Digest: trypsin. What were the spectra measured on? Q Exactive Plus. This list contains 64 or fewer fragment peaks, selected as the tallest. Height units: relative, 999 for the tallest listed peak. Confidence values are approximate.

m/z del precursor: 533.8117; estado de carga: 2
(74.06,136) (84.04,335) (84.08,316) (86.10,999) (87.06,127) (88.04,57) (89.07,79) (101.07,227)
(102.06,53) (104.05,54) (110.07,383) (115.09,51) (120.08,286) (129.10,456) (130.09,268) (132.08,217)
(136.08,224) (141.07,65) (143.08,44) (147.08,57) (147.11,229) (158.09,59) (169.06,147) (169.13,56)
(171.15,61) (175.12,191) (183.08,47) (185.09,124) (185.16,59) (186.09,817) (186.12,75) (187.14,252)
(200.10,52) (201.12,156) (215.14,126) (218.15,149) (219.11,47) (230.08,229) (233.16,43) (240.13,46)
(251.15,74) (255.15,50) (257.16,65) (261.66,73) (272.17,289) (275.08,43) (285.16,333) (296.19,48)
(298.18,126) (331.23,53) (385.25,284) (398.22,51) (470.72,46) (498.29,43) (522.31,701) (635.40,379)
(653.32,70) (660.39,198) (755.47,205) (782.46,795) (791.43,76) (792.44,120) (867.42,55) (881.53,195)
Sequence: ANVFIHLPR
ID confidence: secure, 99%
Elemental formula: C50H79N15O11
Monoisotopic mass: 1065.6083 Da
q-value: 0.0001
Fragment ions:
(74.06,136) [n/a] (84.04,335) [n/a] (84.08,316) [n/a] (86.10,999) [Imm-L/I] (87.06,127) [Imm-N] (88.04,57) [n/a] (89.07,79) [n/a] (101.07,227) [n/a]
(102.06,53) [n/a] (104.05,54) [n/a] (110.07,383) [Imm-H] (115.09,51) [n/a] (120.08,286) [Imm-F] (129.10,456) [n/a] (130.09,268) [n/a] (132.08,217) [n/a]
(136.08,224) [n/a] (141.07,65) [n/a] (143.08,44) [n/a] (147.08,57) [n/a] (147.11,229) [n/a] (158.09,59) [a(2)] (169.06,147) [b(2)-NH3] (169.13,56) [n/a]
(171.15,61) [n/a] (175.12,191) [y(1)] (183.08,47) [n/a] (185.09,124) [n/a] (185.16,59) [n/a] (186.09,817) [b(2)] (186.12,75) [n/a] (187.14,252) [n/a]
(200.10,52) [n/a] (201.12,156) [n/a] (215.14,126) [n/a] (218.15,149) [n/a] (219.11,47) [n/a] (230.08,229) [n/a] (233.16,43) [n/a] (240.13,46) [n/a]
(251.15,74) [int. IH] (255.15,50) [y(2)-NH3] (257.16,65) [a(3)] (261.66,73) [y(4)++] (272.17,289) [y(2)] (275.08,43) [n/a] (285.16,333) [b(3)] (296.19,48) [n/a]
(298.18,126) [n/a] (331.23,53) [n/a] (385.25,284) [y(3)] (398.22,51) [n/a] (470.72,46) [n/a] (498.29,43) [n/a] (522.31,701) [y(4)] (635.40,379) [y(5)]
(653.32,70) [n/a] (660.39,198) [n/a] (755.47,205) [n/a] (782.46,795) [y(6)] (791.43,76) [n/a] (792.44,120) [n/a] (867.42,55) [n/a] (881.53,195) [y(7)]